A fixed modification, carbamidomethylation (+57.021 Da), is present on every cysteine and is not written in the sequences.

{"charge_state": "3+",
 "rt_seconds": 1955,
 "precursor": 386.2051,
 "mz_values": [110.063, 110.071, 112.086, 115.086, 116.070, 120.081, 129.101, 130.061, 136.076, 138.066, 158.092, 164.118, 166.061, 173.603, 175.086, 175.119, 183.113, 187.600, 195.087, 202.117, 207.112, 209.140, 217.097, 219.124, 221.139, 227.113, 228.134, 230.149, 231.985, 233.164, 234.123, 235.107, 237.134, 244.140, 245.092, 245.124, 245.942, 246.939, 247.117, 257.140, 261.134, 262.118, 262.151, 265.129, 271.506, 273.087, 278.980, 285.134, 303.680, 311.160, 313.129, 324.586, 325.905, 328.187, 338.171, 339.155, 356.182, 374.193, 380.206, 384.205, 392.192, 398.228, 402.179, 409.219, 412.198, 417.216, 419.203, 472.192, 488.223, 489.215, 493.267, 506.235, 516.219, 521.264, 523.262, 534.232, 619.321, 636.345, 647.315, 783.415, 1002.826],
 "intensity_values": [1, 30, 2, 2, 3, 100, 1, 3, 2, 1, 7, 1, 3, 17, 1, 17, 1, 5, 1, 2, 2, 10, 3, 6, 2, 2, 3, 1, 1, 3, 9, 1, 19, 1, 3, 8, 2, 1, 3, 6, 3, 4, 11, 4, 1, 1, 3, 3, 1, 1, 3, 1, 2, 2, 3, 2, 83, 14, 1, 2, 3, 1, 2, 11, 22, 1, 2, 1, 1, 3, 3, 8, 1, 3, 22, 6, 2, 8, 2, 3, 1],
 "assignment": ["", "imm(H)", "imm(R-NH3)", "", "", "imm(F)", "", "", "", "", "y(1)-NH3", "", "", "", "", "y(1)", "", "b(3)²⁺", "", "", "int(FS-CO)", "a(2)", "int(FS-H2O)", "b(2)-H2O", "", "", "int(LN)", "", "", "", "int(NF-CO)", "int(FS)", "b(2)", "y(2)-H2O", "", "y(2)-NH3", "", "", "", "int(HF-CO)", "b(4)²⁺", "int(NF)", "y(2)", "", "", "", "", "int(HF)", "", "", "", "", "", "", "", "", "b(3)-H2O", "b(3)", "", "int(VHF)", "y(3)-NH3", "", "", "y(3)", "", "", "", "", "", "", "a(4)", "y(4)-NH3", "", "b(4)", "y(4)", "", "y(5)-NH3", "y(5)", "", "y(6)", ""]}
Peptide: HVHFLNFSR (confidence 0.99)
Calculated mass: 1155.5938 Da; Precursor error: -0.3 ppm; Share of listed intensity explained: 77%; Bonds covered: 7 of 8; Precursor neutral mass: 1155.593 Da

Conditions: Fragmentation was done with HCD. No biological sample was used; the peptides were synthesised.